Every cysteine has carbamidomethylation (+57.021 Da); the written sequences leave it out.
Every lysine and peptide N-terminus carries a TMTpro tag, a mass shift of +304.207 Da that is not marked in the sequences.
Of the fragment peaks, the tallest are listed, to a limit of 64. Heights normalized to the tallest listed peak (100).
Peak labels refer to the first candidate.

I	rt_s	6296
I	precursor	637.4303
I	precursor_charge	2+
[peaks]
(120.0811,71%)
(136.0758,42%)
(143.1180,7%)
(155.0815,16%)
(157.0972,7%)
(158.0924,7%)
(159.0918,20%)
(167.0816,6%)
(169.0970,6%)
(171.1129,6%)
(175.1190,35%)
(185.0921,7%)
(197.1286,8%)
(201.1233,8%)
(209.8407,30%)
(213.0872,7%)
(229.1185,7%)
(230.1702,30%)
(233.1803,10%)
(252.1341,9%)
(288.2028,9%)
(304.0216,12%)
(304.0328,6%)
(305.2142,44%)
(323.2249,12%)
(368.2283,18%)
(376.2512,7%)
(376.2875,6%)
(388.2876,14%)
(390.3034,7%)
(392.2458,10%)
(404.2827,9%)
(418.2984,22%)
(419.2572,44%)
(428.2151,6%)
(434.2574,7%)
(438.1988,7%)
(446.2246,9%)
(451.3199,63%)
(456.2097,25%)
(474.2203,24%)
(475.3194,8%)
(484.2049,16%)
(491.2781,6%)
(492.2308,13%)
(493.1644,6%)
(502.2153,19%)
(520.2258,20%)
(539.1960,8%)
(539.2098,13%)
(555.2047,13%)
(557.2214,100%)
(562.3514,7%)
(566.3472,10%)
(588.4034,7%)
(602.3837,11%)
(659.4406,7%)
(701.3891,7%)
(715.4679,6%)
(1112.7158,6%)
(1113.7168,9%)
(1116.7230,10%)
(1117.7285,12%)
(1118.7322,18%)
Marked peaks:
  175.1190 y1 +R
  288.2028 y2 +L
  404.2827 b1 +V
  475.3194 b2 +A
  588.4034 b3 +L
  659.4406 b4 +A
  158.0924 y1-17
  376.2875 a1
  305.2142 whole tag
Proposed sequence: VALALTLLR
Probability: 0.90
PTMs: only the fixed ones
Molecular formula: C53[13C]7H109N13[15N]2O14
Precursor mass error: +0.5 ppm

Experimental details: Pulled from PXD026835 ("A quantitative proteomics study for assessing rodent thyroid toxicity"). Taxonomy: Rattus norvegicus. Sample details: strain: Wistar (RjHan:WI), male; material: liver; fraction: 2. The enzyme used for digestion was trypsin. The peptide ions were fragmented by HCD; the mass spectrometer was Q Exactive HF.